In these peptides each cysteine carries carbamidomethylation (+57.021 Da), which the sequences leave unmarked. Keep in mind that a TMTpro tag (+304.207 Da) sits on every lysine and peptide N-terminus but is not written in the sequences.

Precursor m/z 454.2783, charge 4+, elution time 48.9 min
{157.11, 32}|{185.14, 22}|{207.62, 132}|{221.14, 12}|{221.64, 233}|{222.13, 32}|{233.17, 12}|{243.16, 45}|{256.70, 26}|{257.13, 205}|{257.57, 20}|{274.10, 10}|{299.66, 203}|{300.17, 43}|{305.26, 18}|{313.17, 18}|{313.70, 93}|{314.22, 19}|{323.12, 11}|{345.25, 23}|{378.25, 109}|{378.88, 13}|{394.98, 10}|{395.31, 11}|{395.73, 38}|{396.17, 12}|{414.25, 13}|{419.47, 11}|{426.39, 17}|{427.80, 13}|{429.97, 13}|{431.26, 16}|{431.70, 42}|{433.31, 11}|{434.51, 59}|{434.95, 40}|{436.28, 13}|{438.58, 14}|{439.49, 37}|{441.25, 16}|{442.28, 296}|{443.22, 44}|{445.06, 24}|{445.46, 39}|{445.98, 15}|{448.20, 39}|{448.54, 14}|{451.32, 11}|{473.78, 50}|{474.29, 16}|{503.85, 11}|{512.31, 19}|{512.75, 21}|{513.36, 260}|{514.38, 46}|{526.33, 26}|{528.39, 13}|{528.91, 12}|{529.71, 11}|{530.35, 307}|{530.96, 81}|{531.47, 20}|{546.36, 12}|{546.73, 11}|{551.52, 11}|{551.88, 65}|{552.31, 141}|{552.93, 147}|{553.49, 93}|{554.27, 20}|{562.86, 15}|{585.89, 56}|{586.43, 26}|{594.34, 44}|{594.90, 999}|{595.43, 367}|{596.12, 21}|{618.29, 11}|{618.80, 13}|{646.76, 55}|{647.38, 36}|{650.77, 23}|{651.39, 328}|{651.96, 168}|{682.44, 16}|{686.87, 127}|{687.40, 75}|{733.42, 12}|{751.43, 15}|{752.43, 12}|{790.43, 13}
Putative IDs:
1) HAIELRPGGGAK - 99%
Modified residues: only the fixed ones
Formula: C68[13C]14H138N20[15N]4O21
Theoretical neutral mass: 1813.0819 Da
Precursor mass error: +1.2 ppm
Intensity explained: 54%
Organism: Streptomyces formicae
Neutral mass: 1813.084 Da
Specificity: one end was not made by the enzyme
Order not fixed by the main ion series: P7-K12
Assigned peaks: y6++ = 395.73, y7++ = 473.78, y8++ = 530.35, y9++ = 594.90, y10++ = 651.39, y11++ = 686.87, b1+ = 442.28, b1++ = 221.64, b2+ = 513.36, b2++ = 257.13, b3++ = 313.70, b4++ = 378.25, b7-H2O++ = 552.31, b1+ 13C = 443.22, b2+ 13C = 514.38

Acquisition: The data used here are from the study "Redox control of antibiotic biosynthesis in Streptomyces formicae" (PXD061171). Biological source: Streptomyces formicae. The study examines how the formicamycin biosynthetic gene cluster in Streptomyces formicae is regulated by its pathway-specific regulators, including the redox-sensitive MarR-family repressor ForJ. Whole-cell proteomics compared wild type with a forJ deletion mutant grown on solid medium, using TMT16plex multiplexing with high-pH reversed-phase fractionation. Sample conditions: material: whole-cell biomass; medium: SFM agar; time: 5 days growth. The digest was prepared with trypsin. Run on Orbitrap Eclipse, fragmented with CID. Fragment m/z values are accurate only to about 0.5.